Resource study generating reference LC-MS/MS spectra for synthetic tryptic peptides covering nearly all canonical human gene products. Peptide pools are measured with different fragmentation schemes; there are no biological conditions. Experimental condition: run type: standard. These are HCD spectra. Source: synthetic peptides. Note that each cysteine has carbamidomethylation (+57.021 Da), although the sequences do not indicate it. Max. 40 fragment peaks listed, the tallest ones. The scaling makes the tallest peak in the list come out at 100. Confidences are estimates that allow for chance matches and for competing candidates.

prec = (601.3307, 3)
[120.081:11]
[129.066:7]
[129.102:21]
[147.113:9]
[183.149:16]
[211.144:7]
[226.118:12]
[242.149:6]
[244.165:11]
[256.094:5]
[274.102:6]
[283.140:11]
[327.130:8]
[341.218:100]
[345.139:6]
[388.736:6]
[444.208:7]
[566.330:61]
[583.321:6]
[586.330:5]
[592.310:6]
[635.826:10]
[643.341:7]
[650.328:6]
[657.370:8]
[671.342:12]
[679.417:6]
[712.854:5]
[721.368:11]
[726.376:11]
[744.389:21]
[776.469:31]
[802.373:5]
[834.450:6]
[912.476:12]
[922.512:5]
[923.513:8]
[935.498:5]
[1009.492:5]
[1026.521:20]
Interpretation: DGTAVKATPANPLPQPPK
Certainty: very strong, 99%
Alternative assignments: none found
Molecular formula: C80H132N22O25
Monoisotopic mass: 1800.9734 Da
Residues whose order the peaks leave open: D1-T3, K6-A7, P9-A10, P14-Q15
Annotated peaks:
ion	m/z
y1-H2O	129.102
y1	147.113
int. PL-CO	183.149
int. PL	211.144
int. PQ	226.118
y2	244.165
b3-H2O	256.094
b3	274.102
int. PAN	283.140
b4-H2O	327.130
y3	341.218
b4	345.139
y7(2+)	388.736
b5	444.208
y5	566.330
b7	643.341
y6	679.417
b8-H2O	726.376
b8	744.389
y7	776.469
b10	912.476
b11-NH3	1009.492
b11	1026.521